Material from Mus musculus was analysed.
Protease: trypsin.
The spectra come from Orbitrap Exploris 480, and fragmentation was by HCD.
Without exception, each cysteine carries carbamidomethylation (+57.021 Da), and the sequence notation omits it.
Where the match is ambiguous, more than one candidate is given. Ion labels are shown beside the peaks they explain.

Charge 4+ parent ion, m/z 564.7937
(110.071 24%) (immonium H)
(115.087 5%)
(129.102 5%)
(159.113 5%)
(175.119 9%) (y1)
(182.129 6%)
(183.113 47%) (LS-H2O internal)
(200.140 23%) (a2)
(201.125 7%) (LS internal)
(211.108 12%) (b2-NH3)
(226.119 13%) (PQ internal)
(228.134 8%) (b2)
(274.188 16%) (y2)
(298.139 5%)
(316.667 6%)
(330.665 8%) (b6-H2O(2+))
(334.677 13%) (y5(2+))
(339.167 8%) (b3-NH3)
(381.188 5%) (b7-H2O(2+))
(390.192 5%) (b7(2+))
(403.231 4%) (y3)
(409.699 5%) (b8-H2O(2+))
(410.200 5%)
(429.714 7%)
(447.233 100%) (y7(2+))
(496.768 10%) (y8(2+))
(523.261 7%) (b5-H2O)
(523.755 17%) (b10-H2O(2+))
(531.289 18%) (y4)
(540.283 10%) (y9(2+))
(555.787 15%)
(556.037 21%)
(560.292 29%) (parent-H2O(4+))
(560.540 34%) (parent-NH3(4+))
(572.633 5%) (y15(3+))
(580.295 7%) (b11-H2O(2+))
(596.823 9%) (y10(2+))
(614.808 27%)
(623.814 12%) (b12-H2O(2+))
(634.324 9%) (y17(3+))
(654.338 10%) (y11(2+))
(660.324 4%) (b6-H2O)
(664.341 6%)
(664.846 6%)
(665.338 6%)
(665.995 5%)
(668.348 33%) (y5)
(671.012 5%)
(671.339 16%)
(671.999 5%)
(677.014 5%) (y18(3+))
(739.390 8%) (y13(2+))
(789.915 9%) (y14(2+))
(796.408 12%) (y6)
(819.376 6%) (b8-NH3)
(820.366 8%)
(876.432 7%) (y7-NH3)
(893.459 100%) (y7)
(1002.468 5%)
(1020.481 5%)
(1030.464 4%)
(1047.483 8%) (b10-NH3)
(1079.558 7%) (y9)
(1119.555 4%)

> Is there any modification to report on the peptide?
No, there is none to report.

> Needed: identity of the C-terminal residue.
Arginine, written R.

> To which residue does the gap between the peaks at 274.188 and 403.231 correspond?
Gap of 129.043 observed, consistent with residue mass 129.043 for glutamate (E).

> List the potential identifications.
QVQNAHTGLDLSVPQHQEVR, confident